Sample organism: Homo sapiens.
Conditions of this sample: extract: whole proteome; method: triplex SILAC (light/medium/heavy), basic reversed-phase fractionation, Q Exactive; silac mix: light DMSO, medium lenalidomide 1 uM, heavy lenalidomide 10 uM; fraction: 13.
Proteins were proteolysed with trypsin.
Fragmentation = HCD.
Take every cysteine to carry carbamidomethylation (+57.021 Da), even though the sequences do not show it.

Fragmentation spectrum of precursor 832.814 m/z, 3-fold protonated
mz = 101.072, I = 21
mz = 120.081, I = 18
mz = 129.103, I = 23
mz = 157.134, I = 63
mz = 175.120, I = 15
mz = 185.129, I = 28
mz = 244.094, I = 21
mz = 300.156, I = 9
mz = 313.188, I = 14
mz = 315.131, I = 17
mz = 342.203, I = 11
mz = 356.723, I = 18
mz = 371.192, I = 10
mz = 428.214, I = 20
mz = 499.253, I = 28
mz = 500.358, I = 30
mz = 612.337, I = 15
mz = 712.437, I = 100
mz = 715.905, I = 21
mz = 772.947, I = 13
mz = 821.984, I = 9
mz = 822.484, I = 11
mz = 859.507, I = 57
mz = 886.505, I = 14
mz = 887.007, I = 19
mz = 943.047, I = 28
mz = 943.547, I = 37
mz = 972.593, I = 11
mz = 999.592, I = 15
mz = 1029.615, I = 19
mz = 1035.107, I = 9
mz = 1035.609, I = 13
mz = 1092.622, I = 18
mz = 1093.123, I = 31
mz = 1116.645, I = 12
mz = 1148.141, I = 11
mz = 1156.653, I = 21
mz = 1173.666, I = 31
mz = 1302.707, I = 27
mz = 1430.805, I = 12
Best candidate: AIQDAILEVLKEGSGLFPDLLVR
Conf.: 0.99
Calculated monoisotopic mass: 2495.3999 Da; Protein's organism: Homo sapiens; Order not shown by the fragments: A1-I2, V9-L10, P18-D19, L20-V22
Identified fragments:
y_1	175.12
y_4	500.36
y_6	712.44
y_6²⁺	356.72
y_7	859.51
y_8	972.59
y_9	1029.62
y_10	1116.65
y_11	1173.67
y_12	1302.71
y_13	1430.81
y_13²⁺	715.91
y_15²⁺	821.98
y_16²⁺	886.51
y_17²⁺	943.05
y_18²⁺	999.59
y_19²⁺	1035.11
y_20²⁺	1092.62
y_21²⁺	1156.65
b_2	185.13
b_3	313.19
b_4	428.21
b_5	499.25
b_6	612.34
y_21-NH3²⁺	1148.14
a_2	157.13
internal QD	244.09
internal DAI	300.16
internal QDA	315.13
internal LEV	342.20
imm(Q)	101.07
imm(F)	120.08
y_15²⁺ isotope	822.48
y_16²⁺ isotope	887.01
y_17²⁺ isotope	943.55
y_19²⁺ isotope	1035.61
y_20²⁺ isotope	1093.12